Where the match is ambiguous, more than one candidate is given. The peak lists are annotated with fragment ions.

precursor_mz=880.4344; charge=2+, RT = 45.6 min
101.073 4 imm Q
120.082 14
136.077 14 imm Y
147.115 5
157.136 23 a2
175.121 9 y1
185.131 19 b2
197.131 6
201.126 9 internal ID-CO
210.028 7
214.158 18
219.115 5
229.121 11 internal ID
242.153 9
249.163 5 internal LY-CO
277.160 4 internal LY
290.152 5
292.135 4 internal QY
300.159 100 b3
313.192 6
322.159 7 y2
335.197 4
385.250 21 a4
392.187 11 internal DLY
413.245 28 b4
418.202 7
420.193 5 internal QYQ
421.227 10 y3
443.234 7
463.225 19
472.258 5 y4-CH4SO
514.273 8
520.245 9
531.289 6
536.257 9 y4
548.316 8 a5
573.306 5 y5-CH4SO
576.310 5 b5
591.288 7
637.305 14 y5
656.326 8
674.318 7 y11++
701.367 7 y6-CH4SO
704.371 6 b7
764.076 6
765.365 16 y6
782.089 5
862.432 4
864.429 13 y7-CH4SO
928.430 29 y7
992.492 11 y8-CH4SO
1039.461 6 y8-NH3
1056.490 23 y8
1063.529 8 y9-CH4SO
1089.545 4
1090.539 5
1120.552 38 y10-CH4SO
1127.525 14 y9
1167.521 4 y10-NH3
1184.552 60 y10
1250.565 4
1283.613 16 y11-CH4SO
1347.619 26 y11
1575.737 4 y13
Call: AIDLYGAQYQTDVM(ox)R (prob. 0.99)
Formula: C76H118N20O26S
Calculated mass: 1758.8247 Da
Precursor mass error: +16.8 ppm
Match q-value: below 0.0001
Protein match: Insulinase family protein (KII88_03205, A0AB35FYN2)
Position in protein: 66-80
Species: Leuconostoc gelidum
Measured neutral mass: 1758.854 Da

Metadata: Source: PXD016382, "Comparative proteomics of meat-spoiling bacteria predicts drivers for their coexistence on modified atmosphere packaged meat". The sample: material: bacterial cells; medium: meat simulation medium; time: exponential growth phase. The protein sample was treated with trypsin for digestion. Measured on Q Exactive HF-X (HCD).